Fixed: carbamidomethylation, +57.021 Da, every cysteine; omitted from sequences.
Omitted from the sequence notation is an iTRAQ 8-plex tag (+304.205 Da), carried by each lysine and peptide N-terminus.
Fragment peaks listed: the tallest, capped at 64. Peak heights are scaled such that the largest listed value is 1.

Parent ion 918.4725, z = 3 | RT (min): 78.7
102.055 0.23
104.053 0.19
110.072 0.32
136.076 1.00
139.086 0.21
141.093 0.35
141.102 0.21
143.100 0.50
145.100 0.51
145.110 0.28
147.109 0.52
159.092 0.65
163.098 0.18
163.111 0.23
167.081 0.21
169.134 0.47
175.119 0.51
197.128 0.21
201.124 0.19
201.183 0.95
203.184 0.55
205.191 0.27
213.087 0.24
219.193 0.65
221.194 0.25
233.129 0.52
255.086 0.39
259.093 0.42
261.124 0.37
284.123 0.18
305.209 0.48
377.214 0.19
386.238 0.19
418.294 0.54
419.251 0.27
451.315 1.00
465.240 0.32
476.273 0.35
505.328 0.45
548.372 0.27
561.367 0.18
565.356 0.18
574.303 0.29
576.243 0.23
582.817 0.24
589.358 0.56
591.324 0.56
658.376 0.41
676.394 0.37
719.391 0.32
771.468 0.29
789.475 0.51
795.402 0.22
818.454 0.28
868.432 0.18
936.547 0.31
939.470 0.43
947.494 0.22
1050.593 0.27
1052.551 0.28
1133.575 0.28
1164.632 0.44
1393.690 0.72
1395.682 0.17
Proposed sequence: NGISLFNNPVPYWEVQPATFR (prob. 90%)
Mods: only the fixed ones; Molecular formula: C122[13C]7H189N32[15N]O34; Monoisotopic mass: 2752.4280 Da; Mass error: -11.7 ppm; Intensity explained: 41%; Cleavages seen: 15 of 20; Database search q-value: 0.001; From protein: Biglycan (BGN, P21810); Protein positions: 333-353; Protein's organism: Homo sapiens; Residues the ladder does not order: P9-V10, P11-Y12, P17-F20
Assignments: {"imm E": 102.055, "imm Y": 136.076, "imm W": 159.092, "y1": 175.119, "b1": 419.251, "y8-H2O++": 465.240, "b2": 476.273, "a3": 561.367, "y5-NH3": 574.303, "internal-PYWE": 576.243, "b3": 589.358, "y5": 591.324, "b4-H2O": 658.376, "b4": 676.394, "y6": 719.391, "b5-H2O": 771.468, "b5": 789.475, "y13++": 795.402, "y7": 818.454, "b6": 936.547, "y8": 947.494, "b7": 1050.593, "y9": 1133.575, "b8": 1164.632, "y11": 1393.690}

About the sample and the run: Origin (species): Homo sapiens. Tissue ground in liquid nitrogen, extracted in SDS/DTT/Tris buffer at 95 °C with sonication, tryptic digestion, iTRAQ labelling, LC-MS/MS on a Q Exactive. Recorded for this sample: material: uterosacral ligament connective tissue. The protein sample was treated with trypsin for digestion. The mass spectrometer was Q Exactive.